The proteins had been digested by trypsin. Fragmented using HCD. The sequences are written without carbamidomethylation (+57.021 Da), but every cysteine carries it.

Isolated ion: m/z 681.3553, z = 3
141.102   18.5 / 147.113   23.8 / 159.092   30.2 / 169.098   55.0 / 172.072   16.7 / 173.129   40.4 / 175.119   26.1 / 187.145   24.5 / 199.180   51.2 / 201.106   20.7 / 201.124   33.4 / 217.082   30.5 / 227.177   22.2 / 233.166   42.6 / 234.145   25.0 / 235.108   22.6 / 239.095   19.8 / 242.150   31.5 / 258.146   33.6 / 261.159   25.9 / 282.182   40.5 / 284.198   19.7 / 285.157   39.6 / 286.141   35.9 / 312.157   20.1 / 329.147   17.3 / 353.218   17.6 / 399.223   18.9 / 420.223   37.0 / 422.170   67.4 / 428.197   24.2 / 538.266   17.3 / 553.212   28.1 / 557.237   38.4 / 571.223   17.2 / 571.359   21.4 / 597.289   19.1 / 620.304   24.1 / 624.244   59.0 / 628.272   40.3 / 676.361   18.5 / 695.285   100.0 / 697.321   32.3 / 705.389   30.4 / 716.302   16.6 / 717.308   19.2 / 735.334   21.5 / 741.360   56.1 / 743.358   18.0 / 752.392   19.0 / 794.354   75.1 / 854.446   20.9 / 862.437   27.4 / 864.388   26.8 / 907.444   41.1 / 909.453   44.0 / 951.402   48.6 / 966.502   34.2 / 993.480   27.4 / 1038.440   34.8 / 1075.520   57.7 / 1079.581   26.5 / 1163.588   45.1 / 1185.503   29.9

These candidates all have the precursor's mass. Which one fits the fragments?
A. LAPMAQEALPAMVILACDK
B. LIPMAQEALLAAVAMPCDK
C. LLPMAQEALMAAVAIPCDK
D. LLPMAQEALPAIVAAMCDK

D fits best. Matching the b and y ions to the spectrum gives 4 for A, 6 for B, 6 for C and 11 for D.

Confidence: confident, 99%
What each peak is: y1 (147.113), a2 (199.180), b2 (227.177), int(VAA) (242.150), int(ALP) (282.182), int(AIV) (284.198), int(AQE) (329.147), int(ALPA) (353.218), y3 (422.170), int(PMAQ) (428.197), y10^2+ (538.266), y4 (553.212), int(PMAQE) (557.237), y5 (624.244), int(PMAQEA) (628.272), y6 (695.285), y7 (794.354), b8 (854.446), y8 (907.444), y10 (1075.520)